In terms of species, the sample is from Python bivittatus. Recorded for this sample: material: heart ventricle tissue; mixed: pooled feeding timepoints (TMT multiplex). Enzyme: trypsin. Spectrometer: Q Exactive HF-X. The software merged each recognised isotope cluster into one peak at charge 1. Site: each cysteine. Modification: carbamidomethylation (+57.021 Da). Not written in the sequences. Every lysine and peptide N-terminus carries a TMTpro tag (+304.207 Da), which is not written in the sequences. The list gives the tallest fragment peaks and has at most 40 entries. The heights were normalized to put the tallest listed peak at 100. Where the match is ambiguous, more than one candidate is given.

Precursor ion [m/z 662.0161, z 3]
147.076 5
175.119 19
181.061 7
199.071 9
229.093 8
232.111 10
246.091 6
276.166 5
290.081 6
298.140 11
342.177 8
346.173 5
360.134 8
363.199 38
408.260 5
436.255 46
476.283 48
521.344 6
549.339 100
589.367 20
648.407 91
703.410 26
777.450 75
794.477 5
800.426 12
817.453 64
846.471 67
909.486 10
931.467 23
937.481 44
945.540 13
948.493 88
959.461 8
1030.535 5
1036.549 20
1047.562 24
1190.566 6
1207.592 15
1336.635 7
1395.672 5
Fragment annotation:
175.119 → y1 +R
276.166 → y2 +T
363.199 → y3 +S
476.283 → y4 +I
589.367 → y5 +I
703.410 → y6 +N
817.453 → y7 +N
948.493 → y8 +M
1047.562 → y9 +V
1207.592 → y10 +C
1336.635 → y11 +E
436.255 → b1 +M
549.339 → b2 +I
648.407 → b3 +V
777.450 → b4 +E
937.481 → b5 +C
1036.549 → b6 +V
1395.672 → b9 +MNN
346.173 → y3-NH3
800.426 → y7-NH3
931.467 → y8-NH3
1030.535 → y9-NH3
1190.566 → y10-NH3
408.260 → a1
521.344 → a2
909.486 → a5
229.093 → NN internal
246.091 → MN internal
290.081 → EC internal
342.177 → NNI internal
360.134 → MNN internal
Ranking:
  MIVECVMNNIISTR, 99%
PTMs: only the fixed ones
Calculated monoisotopic mass: 1983.0276 Da
Precursor error: -0.6 ppm
Matched intensity: 86%
From protein: Fatty acid-binding protein, adipocyte (LOC103051979, A0A9F2R0R8)
Observed mass: 1983.026 Da
Order taken from the database: none